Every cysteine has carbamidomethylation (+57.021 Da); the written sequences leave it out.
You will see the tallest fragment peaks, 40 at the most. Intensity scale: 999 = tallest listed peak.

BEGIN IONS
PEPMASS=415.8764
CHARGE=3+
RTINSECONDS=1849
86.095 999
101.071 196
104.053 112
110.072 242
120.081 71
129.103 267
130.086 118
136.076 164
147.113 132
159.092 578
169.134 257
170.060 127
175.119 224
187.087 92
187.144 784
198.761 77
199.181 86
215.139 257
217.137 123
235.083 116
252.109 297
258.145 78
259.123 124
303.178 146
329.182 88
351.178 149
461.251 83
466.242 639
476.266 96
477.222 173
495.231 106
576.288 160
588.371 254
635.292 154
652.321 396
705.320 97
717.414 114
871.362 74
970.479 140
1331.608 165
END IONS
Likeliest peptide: NHVGSVWYQR [very strong]
Modifications: none
Chemical formula: C56H80N18O15
Calculated monoisotopic mass: 1244.6051 Da
Matched intensity: 44%
Bonds covered: 7 of 9
Source protein: Beta-glucuronidase (uidA, A0AAE6IRN6)
Position in protein: 62-71
Observed mass: 1244.607 Da
Residues whose order the peaks leave open: N1-H2, G4-S5
Fragment annotation: 101.071: imm. Q, 110.072: imm. H, 136.076: imm. Y, 159.092: imm. W, 175.119: y1, 235.083: b2-NH3, 252.109: b2, 303.178: y2, 351.178: b3, 466.242: y3, 477.222: b5-H2O, 495.231: b5, 576.288: b6-H2O, 635.292: y4-NH3, 652.321: y4
Apparently also in the isolation window: TIIMTEHKEDWQK, 4+, precursor 415.46. Ions: 147.113: y1, 215.139: b2, 461.251: y3, 705.320: y5, 970.479: y7, 1331.608: y10

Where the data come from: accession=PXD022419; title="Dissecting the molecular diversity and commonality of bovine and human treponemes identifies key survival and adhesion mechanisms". Sample conditions: organism: Treponema phagedenis; material: cell pellet. Proteolysis was carried out with trypsin. The instrument used was Q Exactive.